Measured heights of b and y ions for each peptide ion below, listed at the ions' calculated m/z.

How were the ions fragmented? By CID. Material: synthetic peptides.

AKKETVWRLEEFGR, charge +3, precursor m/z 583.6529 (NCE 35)
200.139 52 b2
328.234 13 b3
375.693 39 y6++
379.209 65 y3
453.743 39 y7++
457.277 26 b4
500.290 65 b8++
508.251 91 y4
546.783 78 y8++
556.832 39 b9++
558.325 26 b5
596.317 78 y9++
621.354 52 b10++
637.294 26 y5
646.841 441 y10++
657.393 26 b6
685.875 39 b11++
711.362 467 y11++
750.378 52 y6
759.409 13 b12++
775.410 999 y12++
787.920 26 b13++
839.457 39 y13++

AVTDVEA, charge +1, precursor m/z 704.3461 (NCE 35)
318.166 20 y3
387.187 210 b4
433.193 20 y4
486.256 859 b5
534.241 110 y5
615.298 999 b6

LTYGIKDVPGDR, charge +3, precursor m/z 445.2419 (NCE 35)
175.119 120 y1
215.139 140 b2
222.614 390 y4++
290.146 10 y2
347.167 130 y3
393.709 20 y7++
396.219 50 b7++
435.224 20 b4
478.762 160 y9++
494.279 30 b9++
543.289 20 y5
548.308 50 b5
560.293 999 y10++
610.817 240 y11++
658.315 20 y6
676.403 30 b6
791.430 90 b7
890.498 150 b8

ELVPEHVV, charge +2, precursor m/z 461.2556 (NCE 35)
243.134 90 b2
290.658 380 y5++
340.192 40 y6++
342.202 130 b3
402.716 50 b7++
439.255 30 b4
580.309 999 y5
679.377 70 y6
804.425 20 b7

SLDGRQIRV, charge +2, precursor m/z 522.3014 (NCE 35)
364.730 999 y6++
422.243 80 y7++
463.762 140 b8++
515.330 40 y4
770.416 40 b7

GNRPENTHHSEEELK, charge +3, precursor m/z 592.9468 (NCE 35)
260.197 160 y2
328.173 30 b3
389.239 20 y3
436.211 160 y7++
453.712 70 b8++
504.741 50 y8++
518.282 30 y4
522.242 80 b9++
554.268 50 b5
555.265 40 y9++
565.758 80 b10++
612.286 70 y10++
630.279 70 b11++
647.325 30 y5
668.311 30 b6
694.801 130 b12++
725.334 90 y12++
734.357 170 y6
759.322 999 b13++
769.359 60 b7
803.384 20 y13++
815.864 260 b14++
871.416 140 y7
906.418 160 b8
1043.477 10 b9

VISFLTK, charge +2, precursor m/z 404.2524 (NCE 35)
213.160 390 b2
248.160 20 y2
300.192 20 b3
361.245 10 y3
508.313 30 y4
595.345 999 y5
708.429 90 y6

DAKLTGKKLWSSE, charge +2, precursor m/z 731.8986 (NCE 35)
235.092 30 y2
315.166 70 b3
322.124 30 y3
428.250 350 b4
478.300 30 b9++
508.204 90 y4
518.277 10 y9++
529.298 140 b5
571.340 400 b10++
574.819 120 y10++
586.320 60 b6
614.856 380 b11++
621.288 80 y5
638.867 400 y11++
658.372 380 b12++
674.385 999 y12++
714.414 420 b7
749.383 210 y6
842.509 120 b8
877.478 80 y7
934.499 420 y8
955.594 270 b9
1035.547 749 y9
1141.673 190 b10
1148.631 410 y10
1228.705 30 b11

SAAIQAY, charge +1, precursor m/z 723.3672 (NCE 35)
230.114 60 b3
343.198 140 b4
381.177 220 y3
471.256 290 b5
494.261 80 y4
542.293 999 b6
565.298 50 y5

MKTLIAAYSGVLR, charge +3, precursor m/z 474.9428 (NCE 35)
175.119 80 y1
260.143 60 b2
266.166 160 y5++
288.203 150 y2
294.183 40 b5++
329.701 70 b6++
347.698 400 y6++
361.190 40 b3
365.220 320 b7++
383.216 100 y7++
387.271 190 y3
418.735 180 y8++
444.293 999 y4
446.752 490 b8++
490.268 410 b9++
518.778 60 b10++
531.325 859 y5
568.313 50 b11++
582.343 50 y11++
587.359 210 b5
624.855 50 b12++
646.390 609 y12++
658.396 210 b6
694.388 380 y6
729.433 290 b7
765.425 120 y7
836.462 30 y8
892.496 80 b8

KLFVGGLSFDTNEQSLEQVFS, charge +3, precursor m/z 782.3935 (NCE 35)
253.118 50 y2
480.245 20 y4
488.323 20 b4
532.792 10 b10++
583.316 20 b11++
609.288 30 y5
640.338 20 b12++
704.859 100 b13++
715.450 90 b7
722.372 30 y6
768.888 110 b14++
802.482 20 b8
809.404 30 y7
812.404 30 b15++
868.946 40 b16++
933.468 80 b17++
937.463 20 y8
949.551 20 b9
997.497 210 b18++
1047.031 999 b19++
1064.578 40 b10
1066.505 20 y9
1120.565 130 b20++

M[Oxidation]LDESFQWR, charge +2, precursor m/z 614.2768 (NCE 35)
175.119 20 y1
261.127 270 b2
361.198 410 y2
362.182 60 y5++
376.154 200 b3
489.257 300 y3
505.196 240 b4
540.759 10 y8++
592.228 140 b5
636.325 340 y4
723.357 549 y5
739.297 70 b6
852.400 460 y6
867.355 150 b7
967.427 999 y7
1053.435 90 b8
1080.511 50 y8

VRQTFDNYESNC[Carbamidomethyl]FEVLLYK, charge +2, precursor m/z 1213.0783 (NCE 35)
384.235 20 b3
423.260 100 y3
485.283 20 b4
536.344 190 y4
620.783 20 b10++
632.352 70 b5
635.413 120 y5
636.818 40 y10++
701.340 10 y11++
747.378 999 b6
757.820 70 b12++
764.455 80 y6
831.354 40 b13++
839.893 10 y13++
861.421 120 b7
895.876 210 b14++
897.406 50 y14++
911.524 80 y7
945.410 260 b15++
970.940 20 y15++
1001.952 180 b16++
1021.464 20 y16++
1024.485 150 b8
1058.494 110 b17++
1071.554 70 y8
1085.494 30 y17++
1140.026 60 b18++
1153.527 500 b9
1163.544 40 y18++
1185.597 100 y9
1240.559 80 b10
1272.629 270 y10
1354.602 160 b11
1401.672 60 y11
1514.633 90 b12
1564.735 60 y12
1661.701 190 b13
1678.778 709 y13
1790.744 310 b14
1793.805 50 y14
1889.812 330 b15

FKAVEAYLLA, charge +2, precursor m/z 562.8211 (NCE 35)
203.139 120 y2
276.171 60 b2
316.223 80 y3
347.208 20 b3
446.276 150 b4
461.755 200 b8++
479.286 120 y4
489.287 340 y9++
518.297 999 b9++
550.324 60 y5
575.319 90 b5
646.356 160 b6
679.366 120 y6
809.419 160 b7
849.472 30 y8
922.503 400 b8
1035.587 20 b9